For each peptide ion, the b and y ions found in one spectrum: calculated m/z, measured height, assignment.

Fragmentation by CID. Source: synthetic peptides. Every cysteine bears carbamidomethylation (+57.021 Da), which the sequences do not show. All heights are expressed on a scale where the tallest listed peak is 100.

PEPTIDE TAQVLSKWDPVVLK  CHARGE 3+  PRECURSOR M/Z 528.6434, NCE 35
173.092: 6 <b2>; 180.136: 1 <y3^2>; 260.197: 1 <y2>; 278.197: 5 <y5^2>; 301.151: 5 <b3>; 335.710: 1 <y6^2>; 359.265: 1 <y3>; 364.719: 1 <b7^2>;
400.219: 5 <b4>; 428.750: 2 <y7^2>; 457.758: 6 <b8^2>; 492.797: 5 <y8^2>; 513.303: 6 <b5>; 515.272: 15 <b9^2>; 536.313: 7 <y9^2>; 555.386: 18 <y5>;
563.798: 1 <b10^2>; 592.856: 16 <y10^2>; 600.335: 2 <b6>; 613.332: 1 <b11^2>; 642.390: 49 <y11^2>; 662.867: 2 <b12^2>; 670.413: 7 <y6>; 706.419: 100 <y12^2>;
719.409: 1 <b13^2>; 728.430: 4 <b7>; 741.938: 6 <y13^2>; 856.493: 5 <y7>; 914.509: 1 <b8>; 984.588: 1 <y8>; 1029.536: 2 <b9>; 1071.620: 1 <y9>;
1184.704: 1 <y10>; 1225.658: 1 <b11>

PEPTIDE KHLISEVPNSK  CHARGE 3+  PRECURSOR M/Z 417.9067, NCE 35
133.584: 1 <b2^2>; 147.113: 1 <y1>; 174.598: 1 <y3^2>; 190.126: 1 <b3^2>; 223.124: 18 <y4^2>; 234.145: 2 <y2>; 246.668: 4 <b4^2>; 266.161: 2 <b2>;
272.658: 5 <y5^2>; 337.179: 2 <y6^2>; 348.188: 4 <y3>; 354.706: 14 <b6^2>; 379.245: 8 <b3>; 380.695: 15 <y7^2>; 404.240: 60 <b7^2>; 437.237: 1 <y8^2>;
445.241: 100 <y4>; 452.766: 1 <b8^2>; 492.329: 12 <b4>; 509.788: 1 <b9^2>; 544.309: 17 <y5>; 553.304: 2 <b10^2>; 562.309: 3 <y10^2>; 579.361: 2 <b5>;
673.352: 7 <y6>; 708.404: 11 <b6>; 760.384: 10 <y7>; 807.472: 5 <b7>; 873.468: 1 <y8>; 986.552: 1 <y9>; 1018.568: 1 <b9>

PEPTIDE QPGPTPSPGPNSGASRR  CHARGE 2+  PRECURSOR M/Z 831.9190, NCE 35
283.140: 1 <b3>; 331.220: 1 <y2>; 418.252: 1 <y3>; 422.723: 1 <y8^2>; 451.234: 1 <y9^2>; 481.241: 1 <b5>; 489.289: 1 <y4>; 499.760: 1 <y10^2>;
543.276: 1 <y11^2>; 546.311: 1 <y5>; 591.802: 2 <y12^2>; 633.343: 2 <y6>; 642.326: 1 <y13^2>; 665.325: 1 <b7>; 690.853: 1 <y14^2>; 719.363: 100 <y15^2>;
744.863: 3 <b16^2>; 747.386: 1 <y7>; 762.378: 1 <b8>; 819.400: 1 <b9>; 901.460: 1 <y9>; 916.452: 1 <b10>; 998.513: 1 <y10>; 1030.495: 1 <b11>;
1085.545: 1 <y11>; 1182.597: 1 <y12>; 1245.586: 1 <b14>; 1437.719: 1 <y15>; 1488.719: 2 <b16>; 1534.772: 1 <y16>

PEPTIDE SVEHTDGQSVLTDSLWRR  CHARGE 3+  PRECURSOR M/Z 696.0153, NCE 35
227.108: 1 <b4^2>; 259.153: 1 <y3^2>; 277.632: 1 <b5^2>; 316.150: 3 <b3>; 331.220: 1 <y2>; 335.146: 1 <b6^2>; 359.211: 47 <y5^2>; 363.656: 1 <b7^2>;
416.725: 2 <y6^2>; 427.686: 2 <b8^2>; 453.209: 9 <b4>; 467.249: 3 <y7^2>; 471.202: 1 <b9^2>; 517.299: 3 <y3>; 520.736: 2 <b10^2>; 554.257: 9 <b5>;
573.325: 5 <y9^2>; 577.278: 4 <b11^2>; 616.841: 9 <y10^2>; 627.802: 54 <b12^2>; 669.284: 11 <b6>; 709.381: 28 <y12^2>; 717.415: 8 <y5>; 726.305: 2 <b7>;
766.894: 41 <y13^2>; 785.373: 3 <b15^2>; 817.418: 100 <y14^2>; 832.442: 2 <y6>; 854.364: 3 <b8>; 878.413: 4 <b16^2>; 885.948: 50 <y15^2>; 933.490: 5 <y7>;
950.469: 45 <y16^2>; 956.463: 10 <b17^2>; 1000.003: 1 <y17^2>; 1040.464: 2 <b10>; 1046.574: 1 <y8>; 1145.643: 1 <y9>; 1153.548: 1 <b11>; 1232.675: 1 <y10>;
1254.596: 1 <b12>; 1360.733: 1 <y11>; 1369.623: 8 <b13>; 1417.755: 1 <y12>; 1569.739: 1 <b15>

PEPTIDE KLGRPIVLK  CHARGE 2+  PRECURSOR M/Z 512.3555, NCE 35
147.113: 5 <y1>; 228.158: 1 <b4^2>; 242.186: 12 <b2>; 260.197: 23 <y2>; 276.684: 1 <b5^2>; 285.205: 1 <y5^2>; 299.208: 1 <b3>; 333.227: 2 <b6^2>;
359.265: 9 <y3>; 363.255: 1 <y6^2>; 382.761: 14 <b7^2>; 391.766: 4 <y7^2>; 439.303: 100 <b8^2>; 448.308: 94 <y8^2>; 455.309: 18 <b4>; 472.349: 7 <y4>;
552.362: 1 <b5>; 569.402: 14 <y5>; 665.446: 14 <b6>; 725.503: 1 <y6>; 764.514: 57 <b7>; 782.525: 40 <y7>; 877.598: 87 <b8>; 895.609: 50 <y8>

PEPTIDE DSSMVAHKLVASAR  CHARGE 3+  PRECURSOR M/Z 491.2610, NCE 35
167.098: 1 <y3^2>; 175.119: 19 <y1>; 203.066: 10 <b2>; 246.156: 4 <y2>; 252.150: 2 <y5^2>; 290.098: 5 <b3>; 308.692: 4 <y6^2>; 333.188: 13 <y3>;
372.740: 14 <y7^2>; 404.225: 67 <y4>; 421.139: 9 <b4>; 428.703: 9 <b8^2>; 441.269: 21 <y8^2>; 476.788: 100 <y9^2>; 485.245: 73 <b9^2>; 503.294: 53 <y5>;
520.207: 8 <b5>; 526.322: 43 <y10^2>; 534.779: 25 <b10^2>; 570.298: 9 <b11^2>; 591.244: 4 <b6>; 591.842: 35 <y11^2>; 613.814: 11 <b12^2>; 616.378: 22 <y6>;
635.358: 78 <y12^2>; 649.332: 6 <b13^2>; 678.874: 6 <y13^2>; 728.303: 5 <b7>; 744.473: 4 <y7>; 856.398: 7 <b8>; 881.532: 1 <y8>; 952.569: 1 <y9>;
969.482: 1 <b9>

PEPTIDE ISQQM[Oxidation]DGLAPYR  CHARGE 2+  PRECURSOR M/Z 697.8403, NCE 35
201.123: 1 <b2>; 329.182: 1 <b3>; 338.182: 1 <y2>; 396.206: 1 <y7^2>; 435.235: 100 <y3>; 457.241: 2 <b4>; 506.272: 39 <y4>; 533.753: 1 <y9^2>;
597.782: 17 <y10^2>; 604.276: 3 <b5>; 619.356: 2 <y5>; 641.298: 11 <y11^2>; 676.378: 10 <y6>; 719.303: 5 <b6>; 776.324: 3 <b7>; 791.405: 8 <y7>;
889.408: 18 <b8>; 938.440: 9 <y8>; 960.445: 51 <b9>; 1057.498: 1 <b10>; 1066.499: 10 <y9>; 1194.557: 1 <y10>; 1220.562: 4 <b11>; 1281.589: 1 <y11>